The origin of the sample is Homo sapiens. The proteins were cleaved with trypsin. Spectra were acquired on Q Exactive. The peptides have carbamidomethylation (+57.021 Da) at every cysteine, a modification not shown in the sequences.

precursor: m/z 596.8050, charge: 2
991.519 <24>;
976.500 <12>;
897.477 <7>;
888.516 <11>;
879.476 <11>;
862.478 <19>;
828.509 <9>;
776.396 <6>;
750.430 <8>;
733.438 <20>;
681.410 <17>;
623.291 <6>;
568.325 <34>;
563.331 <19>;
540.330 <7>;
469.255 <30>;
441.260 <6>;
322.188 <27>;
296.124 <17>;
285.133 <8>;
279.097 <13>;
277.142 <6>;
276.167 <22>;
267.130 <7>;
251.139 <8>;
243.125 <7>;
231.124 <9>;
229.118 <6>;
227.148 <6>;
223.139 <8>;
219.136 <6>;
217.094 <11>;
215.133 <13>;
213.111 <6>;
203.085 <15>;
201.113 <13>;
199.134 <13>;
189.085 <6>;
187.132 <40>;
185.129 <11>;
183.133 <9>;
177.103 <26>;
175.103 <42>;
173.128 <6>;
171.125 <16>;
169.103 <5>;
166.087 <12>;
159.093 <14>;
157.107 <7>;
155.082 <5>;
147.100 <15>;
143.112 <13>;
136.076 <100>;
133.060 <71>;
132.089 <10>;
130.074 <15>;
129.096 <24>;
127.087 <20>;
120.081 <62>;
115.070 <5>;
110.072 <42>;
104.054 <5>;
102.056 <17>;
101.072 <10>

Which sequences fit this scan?
ALHFVISEYN, almost certain

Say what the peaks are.
| m/z | ion |
|---|---|
| 102.056 | immonium E |
| 110.072 | immonium H |
| 120.081 | immonium F |
| 133.060 | y1 |
| 136.076 | immonium Y |
| 185.129 | b2 |
| 279.097 | y2-NH3 |
| 285.133 | int HF |
| 296.124 | y2 |
| 322.188 | b3 |
| 441.260 | a4 |
| 469.255 | b4 |
| 540.330 | a5 |
| 568.325 | b5 |
| 681.410 | b6 |
| 750.430 | b7-H2O |
| 879.476 | b8-H2O |
| 897.477 | b8 |